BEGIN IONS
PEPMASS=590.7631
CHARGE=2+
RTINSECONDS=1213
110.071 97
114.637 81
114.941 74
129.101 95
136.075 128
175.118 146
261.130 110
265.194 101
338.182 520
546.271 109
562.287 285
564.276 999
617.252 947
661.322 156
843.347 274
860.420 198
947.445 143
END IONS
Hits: {"REESDPEYR": 0.90}
Calculated mass: 1179.5156 Da
Precursor error: -3.4 ppm
Explained intensity: 70%
Bond coverage: 3 of 8
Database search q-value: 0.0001
Species: Homo sapiens
Order not fixed by the main ion series: R1-D5, P6-E7
Fragment ions: 175.118 y1 | 338.182 y2 | 564.276 y4 | 617.252 b5 | 843.347 b7 | 546.271 y4-H2O | 136.075 imm. Y

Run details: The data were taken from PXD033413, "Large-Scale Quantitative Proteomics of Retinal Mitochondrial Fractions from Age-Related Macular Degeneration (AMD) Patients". Biological source: Homo sapiens. Cleaved with trypsin. Acquisition instrument: Orbitrap Fusion Lumos.